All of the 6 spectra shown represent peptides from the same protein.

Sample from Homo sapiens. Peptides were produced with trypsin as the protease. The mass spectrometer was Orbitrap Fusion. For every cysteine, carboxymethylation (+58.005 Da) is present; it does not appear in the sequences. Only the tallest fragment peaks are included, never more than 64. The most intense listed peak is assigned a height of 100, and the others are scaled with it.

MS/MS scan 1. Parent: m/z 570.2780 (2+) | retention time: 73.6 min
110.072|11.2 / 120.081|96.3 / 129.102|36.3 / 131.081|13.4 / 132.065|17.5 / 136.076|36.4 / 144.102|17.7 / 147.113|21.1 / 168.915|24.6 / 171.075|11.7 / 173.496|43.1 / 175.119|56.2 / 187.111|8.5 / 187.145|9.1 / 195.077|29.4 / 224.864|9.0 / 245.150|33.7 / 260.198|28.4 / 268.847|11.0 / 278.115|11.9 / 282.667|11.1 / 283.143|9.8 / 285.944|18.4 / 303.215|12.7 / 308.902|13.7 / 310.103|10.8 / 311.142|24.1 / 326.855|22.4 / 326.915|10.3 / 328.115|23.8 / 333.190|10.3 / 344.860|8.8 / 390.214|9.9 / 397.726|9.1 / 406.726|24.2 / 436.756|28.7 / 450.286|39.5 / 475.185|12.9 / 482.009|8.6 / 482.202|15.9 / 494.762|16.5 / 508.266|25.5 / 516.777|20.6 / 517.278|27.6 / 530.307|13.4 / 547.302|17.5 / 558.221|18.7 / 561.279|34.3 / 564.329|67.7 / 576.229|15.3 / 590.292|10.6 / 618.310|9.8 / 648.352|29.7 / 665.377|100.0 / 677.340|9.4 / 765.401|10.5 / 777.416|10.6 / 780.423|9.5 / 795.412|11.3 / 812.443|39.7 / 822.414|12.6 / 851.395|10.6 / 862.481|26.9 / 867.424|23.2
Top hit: [Gln->pyro-Glu]-QSEFTNFKR, 0.99
Peak labels:
175.119: y1
303.215: y2
450.286: y3
564.329: y4
282.667: y4^2
665.377: y5
333.190: y5^2
812.443: y6
406.726: y6^2
328.115: b3
475.185: b4
576.229: b5
547.302: y4-NH3
648.352: y5-NH3
795.412: y6-NH3
397.726: y6-H2O^2
310.103: b3-H2O
558.221: b5-H2O
171.075: a2
561.279: prec-H2O^2
390.214: int. NFK
120.081: imm F

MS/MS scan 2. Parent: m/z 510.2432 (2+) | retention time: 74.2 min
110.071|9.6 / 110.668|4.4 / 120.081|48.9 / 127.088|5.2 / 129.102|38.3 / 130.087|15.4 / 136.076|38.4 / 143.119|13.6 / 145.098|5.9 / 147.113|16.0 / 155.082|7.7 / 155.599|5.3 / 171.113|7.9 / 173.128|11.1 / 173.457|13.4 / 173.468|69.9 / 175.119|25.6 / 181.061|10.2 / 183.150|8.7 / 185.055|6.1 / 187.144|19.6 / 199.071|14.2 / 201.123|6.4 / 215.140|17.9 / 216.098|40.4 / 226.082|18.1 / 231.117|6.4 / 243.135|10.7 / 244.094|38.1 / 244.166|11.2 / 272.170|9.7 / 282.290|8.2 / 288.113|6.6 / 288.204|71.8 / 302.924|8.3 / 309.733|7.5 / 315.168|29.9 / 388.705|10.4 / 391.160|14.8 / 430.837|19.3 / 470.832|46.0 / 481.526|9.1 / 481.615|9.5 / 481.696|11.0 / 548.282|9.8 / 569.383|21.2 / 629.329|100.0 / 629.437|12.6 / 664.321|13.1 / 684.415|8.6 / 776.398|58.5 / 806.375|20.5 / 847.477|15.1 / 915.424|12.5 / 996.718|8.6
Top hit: NEFPEDLR, 0.85; other, 0.15
Peak labels:
175.119: y1
288.204: y2
629.329: y5
315.168: y5^2
776.398: y6
388.705: y6^2
244.094: b2
391.160: b3
226.082: b2-H2O
216.098: a2
120.081: imm F

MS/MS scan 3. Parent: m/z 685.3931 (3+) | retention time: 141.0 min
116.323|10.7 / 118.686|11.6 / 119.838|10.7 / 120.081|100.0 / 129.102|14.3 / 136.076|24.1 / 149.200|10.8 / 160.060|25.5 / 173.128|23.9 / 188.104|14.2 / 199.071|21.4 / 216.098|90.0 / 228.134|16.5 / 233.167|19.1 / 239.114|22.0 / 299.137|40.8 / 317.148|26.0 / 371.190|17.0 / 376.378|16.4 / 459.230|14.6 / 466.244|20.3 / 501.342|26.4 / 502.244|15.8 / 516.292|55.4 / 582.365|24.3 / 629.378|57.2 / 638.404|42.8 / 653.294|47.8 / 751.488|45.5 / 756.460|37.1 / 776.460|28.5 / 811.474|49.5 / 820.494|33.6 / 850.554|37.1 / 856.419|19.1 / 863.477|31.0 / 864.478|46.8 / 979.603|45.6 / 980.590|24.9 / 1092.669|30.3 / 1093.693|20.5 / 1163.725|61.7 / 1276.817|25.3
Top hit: TNTVQSFIALEVLHLQLK, 0.99
Peak labels:
501.342: y4
638.404: y5
751.488: y6
850.554: y7
979.603: y8
1163.725: y10
582.365: y10^2
1276.817: y11
216.098: b2
317.148: b3
129.102: y1-H2O
811.474: y14-NH3^2
199.071: b2-NH3
299.137: b3-H2O
188.104: a2
228.134: int. VQ
120.081: imm F

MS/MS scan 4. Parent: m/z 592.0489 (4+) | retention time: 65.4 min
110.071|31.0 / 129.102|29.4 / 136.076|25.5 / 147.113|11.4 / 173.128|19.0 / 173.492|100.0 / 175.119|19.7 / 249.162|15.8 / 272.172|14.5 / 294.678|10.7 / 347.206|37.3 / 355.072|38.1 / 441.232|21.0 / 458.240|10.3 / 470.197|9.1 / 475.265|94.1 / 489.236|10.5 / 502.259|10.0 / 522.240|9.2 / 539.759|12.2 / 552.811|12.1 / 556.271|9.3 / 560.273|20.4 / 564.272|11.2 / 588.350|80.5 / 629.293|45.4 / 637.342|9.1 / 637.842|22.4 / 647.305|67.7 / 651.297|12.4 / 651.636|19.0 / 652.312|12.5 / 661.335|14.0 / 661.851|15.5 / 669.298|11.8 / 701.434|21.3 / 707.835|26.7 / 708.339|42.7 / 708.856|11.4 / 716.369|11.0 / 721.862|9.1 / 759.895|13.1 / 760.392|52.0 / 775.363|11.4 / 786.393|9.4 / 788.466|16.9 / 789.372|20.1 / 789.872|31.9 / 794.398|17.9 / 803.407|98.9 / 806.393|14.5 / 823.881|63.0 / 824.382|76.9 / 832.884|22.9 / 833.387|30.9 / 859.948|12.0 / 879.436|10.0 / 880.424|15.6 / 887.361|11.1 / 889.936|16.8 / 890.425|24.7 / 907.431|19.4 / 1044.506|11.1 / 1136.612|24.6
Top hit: KSASDASISSGTHGQYSILQTAR, 0.99
Peak labels:
175.119: y1
347.206: y3
475.265: y4
588.350: y5
294.678: y5^2
701.434: y6
788.466: y7
1136.612: y10
637.342: y11^2
716.369: y13^2
759.895: y14^2
803.407: y15^2
859.948: y16^2
489.236: b5
560.273: b6
647.305: b7
760.392: b8
707.835: b15^2
789.372: b16^2
832.884: b17^2
458.240: y4-NH3
794.398: y15-H2O^2
629.293: b7-H2O
823.881: b17-H2O^2
880.424: b18-H2O^2
110.071: imm H
136.076: imm Y
708.339: b15^2 iso1
789.872: b16^2 iso1
824.382: b17-H2O^2 iso1
833.387: b17^2 iso1

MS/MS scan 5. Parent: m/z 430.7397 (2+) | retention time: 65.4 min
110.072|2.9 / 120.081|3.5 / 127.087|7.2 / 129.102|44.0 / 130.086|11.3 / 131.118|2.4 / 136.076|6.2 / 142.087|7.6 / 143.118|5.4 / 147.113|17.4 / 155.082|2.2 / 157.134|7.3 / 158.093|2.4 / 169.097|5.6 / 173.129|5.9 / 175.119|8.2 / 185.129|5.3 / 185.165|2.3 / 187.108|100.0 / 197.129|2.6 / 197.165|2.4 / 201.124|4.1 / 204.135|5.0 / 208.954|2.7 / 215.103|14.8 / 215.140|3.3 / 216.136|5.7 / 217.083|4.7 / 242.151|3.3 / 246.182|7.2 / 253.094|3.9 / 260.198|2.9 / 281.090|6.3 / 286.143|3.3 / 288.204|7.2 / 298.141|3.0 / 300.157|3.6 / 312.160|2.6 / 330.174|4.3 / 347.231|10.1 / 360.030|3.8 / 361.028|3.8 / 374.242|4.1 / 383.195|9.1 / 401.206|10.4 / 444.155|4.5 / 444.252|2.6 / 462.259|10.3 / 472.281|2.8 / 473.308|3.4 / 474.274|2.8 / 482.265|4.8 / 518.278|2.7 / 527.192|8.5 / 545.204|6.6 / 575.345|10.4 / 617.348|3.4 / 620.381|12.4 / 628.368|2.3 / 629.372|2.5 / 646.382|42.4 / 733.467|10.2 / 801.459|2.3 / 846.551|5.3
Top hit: DVAIDTVK, 0.99
Peak labels:
147.113: y1
246.182: y2
347.231: y3
462.259: y4
575.345: y5
646.382: y6
215.103: b2
286.143: b3
129.102: y1-H2O
130.086: y1-NH3
444.252: y4-H2O
628.368: y6-H2O
187.108: a2
157.134: int. AI-CO
173.129: int. TV-CO
185.129: int. AI
201.124: int. TV
217.083: int. DT
300.157: int. AID
401.206: int. AIDT

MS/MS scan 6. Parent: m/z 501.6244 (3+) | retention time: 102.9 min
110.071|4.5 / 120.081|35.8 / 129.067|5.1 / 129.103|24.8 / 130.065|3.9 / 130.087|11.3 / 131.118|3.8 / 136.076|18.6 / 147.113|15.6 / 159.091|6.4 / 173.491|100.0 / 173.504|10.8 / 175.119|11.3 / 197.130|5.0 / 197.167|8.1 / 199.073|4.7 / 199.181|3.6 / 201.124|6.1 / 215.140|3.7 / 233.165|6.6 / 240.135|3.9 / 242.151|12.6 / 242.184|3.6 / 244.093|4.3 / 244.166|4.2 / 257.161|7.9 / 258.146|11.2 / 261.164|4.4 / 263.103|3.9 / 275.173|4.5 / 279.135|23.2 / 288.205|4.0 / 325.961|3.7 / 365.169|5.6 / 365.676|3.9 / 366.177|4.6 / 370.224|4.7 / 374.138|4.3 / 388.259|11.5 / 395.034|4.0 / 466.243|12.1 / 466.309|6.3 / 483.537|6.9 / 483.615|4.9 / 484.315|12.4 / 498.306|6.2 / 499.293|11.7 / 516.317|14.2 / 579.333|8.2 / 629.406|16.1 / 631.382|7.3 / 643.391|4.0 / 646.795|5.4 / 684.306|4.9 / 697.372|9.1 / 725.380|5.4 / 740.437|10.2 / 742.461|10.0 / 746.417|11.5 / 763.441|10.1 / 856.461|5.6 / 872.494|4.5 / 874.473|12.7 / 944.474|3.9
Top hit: KLLEFDQLQLQK, 0.99
Peak labels:
147.113: y1
275.173: y2
388.259: y3
516.317: y4
629.406: y5
872.494: y7
242.184: b2
484.315: b4
631.382: b5
746.417: b6
874.473: b7
129.103: y1-H2O
130.087: y1-NH3
257.161: y2-H2O
258.146: y2-NH3
498.306: y4-H2O
499.293: y4-NH3
740.437: y6-NH3
466.309: b4-H2O
856.461: b7-H2O
120.081: imm F

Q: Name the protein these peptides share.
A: Synaptojanin-2 (SYNJ2, O15056).

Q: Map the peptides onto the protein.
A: TNTVQSFIALEVLHLQLK (393-410), QSEFTNFKR (521-529), DVAIDTVK (648-655), KLLEFDQLQLQK (749-760), NEFPEDLR (905-912), KSASDASISSGTHGQYSILQTAR (1121-1143).

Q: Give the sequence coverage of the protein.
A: That is 78 of 1496 residues, so 5%.